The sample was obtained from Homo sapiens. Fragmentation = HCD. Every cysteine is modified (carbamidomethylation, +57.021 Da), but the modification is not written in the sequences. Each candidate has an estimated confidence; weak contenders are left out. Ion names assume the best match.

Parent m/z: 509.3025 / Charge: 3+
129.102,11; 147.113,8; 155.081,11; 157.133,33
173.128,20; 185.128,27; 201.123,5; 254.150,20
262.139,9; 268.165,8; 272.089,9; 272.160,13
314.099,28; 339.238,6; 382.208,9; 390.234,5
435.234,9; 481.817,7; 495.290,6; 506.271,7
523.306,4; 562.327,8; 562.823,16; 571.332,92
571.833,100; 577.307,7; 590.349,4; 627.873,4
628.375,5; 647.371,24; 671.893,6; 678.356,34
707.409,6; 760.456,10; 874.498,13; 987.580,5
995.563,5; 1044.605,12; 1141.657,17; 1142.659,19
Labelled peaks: 129.10: y1-H2O, 147.11: y1, 155.08: PG internal, 157.13: a2, 173.13: SL-CO internal, 185.13: b2, 201.12: SL internal, 254.15: b3-H2O, 262.14: y2, 268.17: LPG internal, 272.16: b3, 382.21: PGLN internal, 390.23: y3, 495.29: PGLNL internal, 562.33: y11-H2O++, 562.82: y11-NH3++, 571.33: y11++, 571.83: y11++ isotope, 590.35: y5, 627.87: y12++, 628.38: y12++ isotope, 647.37: y6, 760.46: y7, 874.50: y8, 987.58: y9, 1044.61: y10, 1141.66: y11, 1142.66: y11 isotope
Interpretation: LASLPGLNLGSLKDK (prob. 99%)
PTMs: none
Monoisotopic mass: 1524.8875 Da
Mass error: -1.2 ppm
Explained intensity: 80%